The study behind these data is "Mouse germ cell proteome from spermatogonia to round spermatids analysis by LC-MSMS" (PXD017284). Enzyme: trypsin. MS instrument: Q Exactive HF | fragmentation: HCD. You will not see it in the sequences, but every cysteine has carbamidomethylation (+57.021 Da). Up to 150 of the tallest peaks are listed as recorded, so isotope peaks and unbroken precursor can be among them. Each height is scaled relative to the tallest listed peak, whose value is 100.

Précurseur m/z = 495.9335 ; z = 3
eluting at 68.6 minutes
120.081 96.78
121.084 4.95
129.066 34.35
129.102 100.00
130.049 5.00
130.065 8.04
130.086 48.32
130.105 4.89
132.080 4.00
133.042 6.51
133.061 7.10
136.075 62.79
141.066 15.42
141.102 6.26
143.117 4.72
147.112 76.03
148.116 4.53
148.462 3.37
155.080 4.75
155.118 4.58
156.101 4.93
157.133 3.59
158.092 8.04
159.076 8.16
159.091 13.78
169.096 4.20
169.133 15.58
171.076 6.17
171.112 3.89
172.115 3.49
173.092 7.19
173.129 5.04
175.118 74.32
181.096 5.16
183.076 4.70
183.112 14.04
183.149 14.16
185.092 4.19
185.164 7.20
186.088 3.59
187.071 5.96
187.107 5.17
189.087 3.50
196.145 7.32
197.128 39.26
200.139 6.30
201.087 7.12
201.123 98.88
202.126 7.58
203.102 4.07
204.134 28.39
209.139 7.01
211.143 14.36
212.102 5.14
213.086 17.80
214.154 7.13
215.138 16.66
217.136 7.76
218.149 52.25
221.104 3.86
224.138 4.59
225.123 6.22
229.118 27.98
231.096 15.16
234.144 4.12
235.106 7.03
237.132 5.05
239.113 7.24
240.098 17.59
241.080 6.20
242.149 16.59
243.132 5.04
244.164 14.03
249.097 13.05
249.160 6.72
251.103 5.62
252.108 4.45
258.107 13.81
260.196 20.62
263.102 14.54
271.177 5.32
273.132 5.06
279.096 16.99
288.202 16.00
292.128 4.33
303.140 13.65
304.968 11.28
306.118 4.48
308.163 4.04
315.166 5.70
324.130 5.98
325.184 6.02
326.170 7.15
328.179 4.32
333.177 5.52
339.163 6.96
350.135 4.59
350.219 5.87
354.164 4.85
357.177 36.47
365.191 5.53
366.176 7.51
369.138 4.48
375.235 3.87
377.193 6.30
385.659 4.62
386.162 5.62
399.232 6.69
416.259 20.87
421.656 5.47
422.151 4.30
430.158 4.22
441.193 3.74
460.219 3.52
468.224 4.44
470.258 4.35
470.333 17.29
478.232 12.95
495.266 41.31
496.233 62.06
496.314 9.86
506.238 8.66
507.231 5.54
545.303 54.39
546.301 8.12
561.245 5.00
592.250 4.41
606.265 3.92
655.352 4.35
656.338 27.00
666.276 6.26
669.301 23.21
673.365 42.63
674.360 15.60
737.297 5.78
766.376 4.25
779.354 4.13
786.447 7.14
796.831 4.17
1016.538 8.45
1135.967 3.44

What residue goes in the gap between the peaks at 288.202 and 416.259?
The spacing of 128.057 matches glutamine (Q), whose residue mass is 128.059.

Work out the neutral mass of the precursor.
1484.779 Da, obtained as 3 × (m/z − 1.00728).

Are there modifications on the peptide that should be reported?
None to report.

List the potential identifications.
1) DLQITEIQEQLR | 99%

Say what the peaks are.
y1-NH3: 158.092
y1: 175.118
a2: 201.123
a2 isotope: 202.126
b2: 229.118
y2-NH3: 271.177
y2: 288.202
y5-H2O^2+: 328.179
b3-H2O: 339.163
b3: 357.177
y3-NH3: 399.232
y3: 416.259
b4: 470.258
y4: 545.303
y4 isotope: 546.301
y5-H2O: 655.352
y5-NH3: 656.338
y5: 673.365
y6: 786.447
y8: 1016.538

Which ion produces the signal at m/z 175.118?
The signal at m/z 175.118 corresponds to y1, namely the last residue (R), charge 1+.

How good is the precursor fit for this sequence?
Compared with the calculated m/z (495.9351), the error amounts to -3.2 ppm.

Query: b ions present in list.
b2, b3 and b4.